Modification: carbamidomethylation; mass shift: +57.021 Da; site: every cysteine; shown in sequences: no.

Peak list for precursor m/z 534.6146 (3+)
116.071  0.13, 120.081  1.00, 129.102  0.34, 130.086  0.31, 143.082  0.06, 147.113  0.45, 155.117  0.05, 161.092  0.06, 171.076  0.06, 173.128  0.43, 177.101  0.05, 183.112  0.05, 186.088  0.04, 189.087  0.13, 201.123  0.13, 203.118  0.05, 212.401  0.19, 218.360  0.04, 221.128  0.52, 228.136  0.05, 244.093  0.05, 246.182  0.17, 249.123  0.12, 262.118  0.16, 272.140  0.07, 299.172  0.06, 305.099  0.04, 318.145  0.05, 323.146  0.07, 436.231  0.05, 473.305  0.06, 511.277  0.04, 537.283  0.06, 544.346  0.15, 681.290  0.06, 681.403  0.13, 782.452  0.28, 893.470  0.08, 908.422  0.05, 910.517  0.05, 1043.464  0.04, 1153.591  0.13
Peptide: ISTFNEQTHANLVK [fairly confident, 85%]
Chemical formula: C70H112N20O23
Monoisotopic mass: 1600.8209 Da
Precursor error: +0.7 ppm
Stretches of unproven order: I1-S2, T3-F4, N5-E6, N11-L12
Peaks accounted for: imm(F) = 120.081 | y1-H2O = 129.102 | y1-NH3 = 130.086 | y1 = 147.113 | internal ST-CO = 161.092 | internal ST-H2O = 171.076 | a2 = 173.128 | b2-H2O = 183.112 | internal AN = 186.088 | internal ST = 189.087 | b2 = 201.123 | internal TF-CO = 221.128 | internal NL = 228.136 | internal NE = 244.093 | y2 = 246.182 | internal TF = 249.123 | internal FN = 262.118 | internal ANL = 299.172 | internal HAN = 323.146 | internal HANL = 436.231 | y4 = 473.305 | y9-H2O++ = 511.277 | y5 = 544.346 | y6 = 681.403 | y7 = 782.452 | y8 = 910.517 | y10 = 1153.591

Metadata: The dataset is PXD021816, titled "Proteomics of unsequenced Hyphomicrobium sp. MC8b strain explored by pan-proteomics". Species sampled: Hyphomicrobium sp. MC8b. Differential label-free shotgun proteomics of the unsequenced dichloromethane-degrading bacterium Hyphomicrobium sp. MC8b grown with dichloromethane or methanol as sole carbon source (five biological replicates each in the study), searched against a pan-proteome database of 13 Hyphomicrobium genomes. The aim was to identify proteins needed for dichloromethane degradation, notably the DcmA dehalogenase. Sample details: strain: MC8b; material: cells; medium: mineral minimal medium; time: exponential phase; genome: PRJEB40967. The proteins underwent trypsin digestion. MS used: Q Exactive HF.